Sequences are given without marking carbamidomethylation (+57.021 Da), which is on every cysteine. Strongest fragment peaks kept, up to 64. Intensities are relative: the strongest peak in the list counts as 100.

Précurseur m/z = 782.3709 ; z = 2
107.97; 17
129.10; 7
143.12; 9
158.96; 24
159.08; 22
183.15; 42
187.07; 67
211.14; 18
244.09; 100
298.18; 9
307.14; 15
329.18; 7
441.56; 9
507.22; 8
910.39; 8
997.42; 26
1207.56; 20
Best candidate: DAGLPLSTTSNEACK
Certainty: almost certain, 99%
Mods: only the fixed ones; Monoisotopic mass: 1562.7246 Da; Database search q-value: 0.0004; Precursor neutral mass: 1562.727 Da; Stretches of unproven order: D1-A2, P5-L6, T8-N11, E12-A13, C14-K15
Ions assigned:
107.97; 17 n/a
129.10; 7 y1-H2O
143.12; 9 n/a
158.96; 24 n/a
159.08; 22 a2
183.15; 42 internal LP-CO
187.07; 67 b2
211.14; 18 internal LP
244.09; 100 b3
298.18; 9 internal PLS
307.14; 15 y2
329.18; 7 n/a
441.56; 9 n/a
507.22; 8 y4
910.39; 8 y8
997.42; 26 y9
1207.56; 20 y11

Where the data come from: Taxon: Rattus norvegicus. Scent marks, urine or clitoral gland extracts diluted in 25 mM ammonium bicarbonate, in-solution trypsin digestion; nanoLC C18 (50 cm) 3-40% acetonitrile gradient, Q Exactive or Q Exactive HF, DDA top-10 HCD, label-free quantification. The digesting enzyme was trypsin.